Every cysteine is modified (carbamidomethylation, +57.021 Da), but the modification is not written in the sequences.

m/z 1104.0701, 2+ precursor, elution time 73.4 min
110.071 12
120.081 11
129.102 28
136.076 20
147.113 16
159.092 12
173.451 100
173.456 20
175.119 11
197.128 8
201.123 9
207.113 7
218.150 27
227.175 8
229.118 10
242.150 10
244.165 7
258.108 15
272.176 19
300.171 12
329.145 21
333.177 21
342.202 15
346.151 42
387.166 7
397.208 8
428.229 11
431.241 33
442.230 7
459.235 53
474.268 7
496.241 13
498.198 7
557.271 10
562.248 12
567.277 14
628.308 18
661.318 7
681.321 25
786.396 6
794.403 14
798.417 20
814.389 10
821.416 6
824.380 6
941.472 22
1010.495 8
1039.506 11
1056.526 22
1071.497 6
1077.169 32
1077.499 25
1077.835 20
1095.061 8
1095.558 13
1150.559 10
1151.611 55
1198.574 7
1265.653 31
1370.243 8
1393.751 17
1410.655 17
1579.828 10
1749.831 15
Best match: WLQEAWKNPIFINAYDAK (99%)
Modifications: none | Calculated mass: 2206.1211 Da | Protein match: Molybdopterin oxidoreductase, chain A (SMUL_0274, A0AA86AIZ4)
Assigned peaks:
120.081  immonium F
129.102  y1-H2O+
136.076  immonium Y
147.113  y1+
159.092  immonium W
201.123  y2-NH3+
218.150  y2+
242.150  LQ internal
258.108  QE internal
272.176  a2+
300.171  b2+
329.145  QEA internal
333.177  y3+
387.166  EAW internal
428.229  b3+
442.230  LQEA internal
496.241  y4+
557.271  b4+
567.277  y5+
628.308  b5+
681.321  y6+
786.396  a6+
794.403  y7+
814.389  b6+
941.472  y8+
1039.506  b8-NH3+
1056.526  b8+
1095.061  prec-H2O++
1095.558  prec-NH3++
1151.611  y10+
1265.653  y11+
1393.751  y12+
1579.828  y13+

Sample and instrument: Species listed for the study: Sulfurospirillum multivorans and Sulfurospirillum cavolei NBRC 109482. Conditions of this sample: material: cells; extract: crude extract, short SDS gel cleanup. Digestion was done with trypsin. Run on Orbitrap Fusion, fragmented with HCD.